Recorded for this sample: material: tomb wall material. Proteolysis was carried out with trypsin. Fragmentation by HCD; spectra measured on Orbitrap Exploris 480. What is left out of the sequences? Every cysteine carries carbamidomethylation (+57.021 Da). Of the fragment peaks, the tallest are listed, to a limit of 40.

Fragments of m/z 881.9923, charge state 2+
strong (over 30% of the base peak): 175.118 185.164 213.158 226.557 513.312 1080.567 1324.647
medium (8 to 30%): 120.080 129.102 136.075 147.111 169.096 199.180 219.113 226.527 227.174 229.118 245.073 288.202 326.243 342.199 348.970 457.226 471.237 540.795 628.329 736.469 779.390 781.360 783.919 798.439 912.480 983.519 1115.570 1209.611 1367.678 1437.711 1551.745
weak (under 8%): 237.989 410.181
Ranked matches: {"VLILDEPANGLDPAGIR": 0.99}
Modifications: none
Elemental formula: C78H131N21O25
Precursor mass error: +4.3 ppm
Bond coverage: 12 of 16
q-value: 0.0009
Precursor neutral mass: 1761.970 Da
Order not fixed by the main ion series: V1-L2, G10-L11, P13-G15
Peak identities: 175.118 y1 | 288.202 y2 | 513.312 y5 | 628.329 y6 | 798.439 y8 | 912.480 y9 | 983.519 y10 | 1080.567 y11 | 540.795 y11^2+ | 1209.611 y12 | 1324.647 y13 | 1437.711 y14 | 213.158 b2 | 326.243 b3 | 185.164 a2 | 169.096 internal-PA | 199.180 internal-LI-CO | 227.174 internal-LI | 229.118 internal-LD | 245.073 internal-DE | 342.199 internal-ILD | 471.237 internal-ILDE